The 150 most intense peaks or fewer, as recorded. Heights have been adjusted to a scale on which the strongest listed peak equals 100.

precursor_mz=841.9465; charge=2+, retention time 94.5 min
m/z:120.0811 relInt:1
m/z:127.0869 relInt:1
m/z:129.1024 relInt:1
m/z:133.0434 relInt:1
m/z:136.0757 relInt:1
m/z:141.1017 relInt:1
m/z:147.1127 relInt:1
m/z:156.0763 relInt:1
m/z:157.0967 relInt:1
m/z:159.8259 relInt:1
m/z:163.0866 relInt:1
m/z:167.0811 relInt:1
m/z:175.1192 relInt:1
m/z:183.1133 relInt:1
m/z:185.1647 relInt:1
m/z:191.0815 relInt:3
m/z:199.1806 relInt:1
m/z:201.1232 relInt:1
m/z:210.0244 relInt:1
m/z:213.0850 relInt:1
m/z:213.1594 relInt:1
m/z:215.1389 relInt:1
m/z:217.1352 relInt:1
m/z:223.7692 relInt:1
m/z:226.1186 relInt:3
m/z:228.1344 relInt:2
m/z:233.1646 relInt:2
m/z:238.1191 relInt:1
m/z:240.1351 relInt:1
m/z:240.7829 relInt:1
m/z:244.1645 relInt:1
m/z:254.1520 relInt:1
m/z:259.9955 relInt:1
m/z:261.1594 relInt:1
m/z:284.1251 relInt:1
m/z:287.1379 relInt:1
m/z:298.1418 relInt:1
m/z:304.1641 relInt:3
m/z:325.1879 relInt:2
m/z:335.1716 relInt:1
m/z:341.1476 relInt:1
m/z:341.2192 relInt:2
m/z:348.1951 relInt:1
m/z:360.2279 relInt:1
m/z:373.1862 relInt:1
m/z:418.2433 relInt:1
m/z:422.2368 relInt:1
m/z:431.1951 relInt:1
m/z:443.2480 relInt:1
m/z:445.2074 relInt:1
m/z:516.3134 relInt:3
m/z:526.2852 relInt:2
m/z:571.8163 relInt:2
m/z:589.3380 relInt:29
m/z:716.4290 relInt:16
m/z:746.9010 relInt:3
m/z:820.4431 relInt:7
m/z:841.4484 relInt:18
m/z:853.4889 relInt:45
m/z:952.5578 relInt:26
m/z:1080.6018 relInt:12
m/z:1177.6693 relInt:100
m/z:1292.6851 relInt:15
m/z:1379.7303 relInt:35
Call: [Carbamyl]-FLSDPQVHTVLVER (85%)
Mods: carbamylation on the N-terminus | Molecular formula: C75H119N21O23 | Mass error: -0.2 ppm | Intensity explained: 84% | Bond coverage: 10 of 13 | Protein: Cytoplasmic dynein 1 heavy chain 1 (DYNC1H1, Q14204) | Residues: 68-81 | Observed mass: 1681.878 Da
Matched peaks:
m/z 175.1192: y1
m/z 516.3134: y4
m/z 716.4290: y6
m/z 853.4889: y7
m/z 952.5578: y8
m/z 1177.6693: y10
m/z 589.3380: y10^2+
m/z 1292.6851: y11
m/z 746.9010: y13^2+
m/z 191.0815: b1
m/z 304.1641: b2
m/z 1379.7303: b12
m/z 287.1379: y2-NH3
m/z 418.2433: y7-H2O^2+
m/z 373.1862: b3-H2O
m/z 163.0866: a1
m/z 183.1133: int LS-H2O
m/z 185.1647: int VL-CO
m/z 201.1232: int LS
m/z 213.0850: int DP
m/z 213.1594: int VL
m/z 226.1186: int PQ
m/z 228.1344: int QV
m/z 325.1879: int PQV
m/z 341.1476: int DPQ
m/z 120.0811: imm F

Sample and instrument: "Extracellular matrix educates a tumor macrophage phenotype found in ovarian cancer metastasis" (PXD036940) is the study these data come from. Sample: Homo sapiens. Sample conditions: clinical group: ovarian cancer metastasis; extract: ECM enrichment, urea solubilization, trypsin digest. The peptides result from digestion with trypsin. For these measurements the instrument was Q Exactive.